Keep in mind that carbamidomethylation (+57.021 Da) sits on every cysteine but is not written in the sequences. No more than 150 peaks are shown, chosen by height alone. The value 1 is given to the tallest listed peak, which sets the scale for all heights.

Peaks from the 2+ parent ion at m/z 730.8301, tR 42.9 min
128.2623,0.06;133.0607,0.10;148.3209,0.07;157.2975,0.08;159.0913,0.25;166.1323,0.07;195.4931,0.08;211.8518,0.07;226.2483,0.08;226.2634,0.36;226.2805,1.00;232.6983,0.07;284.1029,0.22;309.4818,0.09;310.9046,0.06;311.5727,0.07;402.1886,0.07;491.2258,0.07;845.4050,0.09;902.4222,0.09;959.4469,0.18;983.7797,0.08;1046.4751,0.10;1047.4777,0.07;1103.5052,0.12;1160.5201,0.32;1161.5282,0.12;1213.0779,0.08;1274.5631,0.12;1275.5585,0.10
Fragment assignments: 845.4050 y_9, 902.4222 y_10 +G, 959.4469 y_11 +G, 1046.4751 y_12 +S, 1103.5052 y_13 +G, 1160.5201 y_14 +G, 1274.5631 y_15 +N, 284.1029 b_2-NH3, 159.0913 imm(W), 1047.4777 y_12 13C, 1161.5282 y_14 13C, 1275.5585 y_15 13C
Peptide: WNGGSGGGSRPSDGGL (prob. 90%)
PTMs: none | Chemical formula: C59H89N21O23 | Mass error: +1.1 ppm | Backbone bonds with an ion: 7 of 15 | Taxon: Chlamydomonas reinhardtii | Neutral mass: 1459.646 Da | Stretches of unproven order: G8-L16

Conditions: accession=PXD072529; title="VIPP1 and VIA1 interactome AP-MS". Organisms in this study: Synechocystis sp. PCC 6803 and Chlamydomonas reinhardtii. The sample: extract: co-immunoprecipitation eluate, in-gel trypsin digest. Enzyme used for proteolysis: trypsin. Fragmentation technique: HCD.